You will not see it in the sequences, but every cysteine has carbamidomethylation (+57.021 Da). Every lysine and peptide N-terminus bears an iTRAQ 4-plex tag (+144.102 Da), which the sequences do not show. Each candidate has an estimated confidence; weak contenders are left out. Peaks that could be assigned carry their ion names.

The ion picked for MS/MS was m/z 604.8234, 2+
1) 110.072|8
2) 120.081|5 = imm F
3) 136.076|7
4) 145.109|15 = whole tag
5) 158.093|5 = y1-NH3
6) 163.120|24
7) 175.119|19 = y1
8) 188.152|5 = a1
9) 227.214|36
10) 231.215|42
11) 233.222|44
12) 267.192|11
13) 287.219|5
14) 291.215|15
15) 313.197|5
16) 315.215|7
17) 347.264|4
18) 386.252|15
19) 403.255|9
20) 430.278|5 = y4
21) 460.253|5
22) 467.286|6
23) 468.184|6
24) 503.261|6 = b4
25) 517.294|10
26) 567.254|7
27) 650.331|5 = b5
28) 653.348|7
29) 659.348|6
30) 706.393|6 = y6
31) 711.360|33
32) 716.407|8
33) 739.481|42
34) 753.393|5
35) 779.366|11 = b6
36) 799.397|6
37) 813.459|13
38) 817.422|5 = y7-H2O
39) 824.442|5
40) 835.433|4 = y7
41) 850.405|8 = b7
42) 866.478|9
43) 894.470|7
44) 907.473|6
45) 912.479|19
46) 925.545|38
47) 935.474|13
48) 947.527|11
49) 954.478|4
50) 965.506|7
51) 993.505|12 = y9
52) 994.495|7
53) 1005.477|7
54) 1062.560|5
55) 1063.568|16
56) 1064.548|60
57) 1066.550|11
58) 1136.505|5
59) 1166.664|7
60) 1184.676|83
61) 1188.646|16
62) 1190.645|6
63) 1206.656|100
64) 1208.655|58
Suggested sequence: AGTEFEALAR
Confidence in the match: very likely
Modifications: only the fixed ones; Elemental formula: C50[13C]3H85N14[15N]O17; Calculated mass: 1207.6319 Da; Share of listed intensity explained: 11%; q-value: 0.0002; Protein: NADPH-dependent 7-cyano-7-deazaguanine reductase (queF, Q5F678); Stretches of unproven order: G2-T3, L8-A9

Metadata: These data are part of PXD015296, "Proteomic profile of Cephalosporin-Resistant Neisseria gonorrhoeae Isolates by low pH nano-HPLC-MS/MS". The sample was obtained from Neisseria gonorrhoeae. Experimental condition: material: cells; medium: GC agar; time: 20 h growth; extract: whole-cell lysate, tryptic peptides; itraq channels: reference strain ATCC 49226 (114) and three cephalosporin-resistant clinical isolates (115, 116, 117). Digestion of the proteins employed trypsin. Acquired on Q Exactive.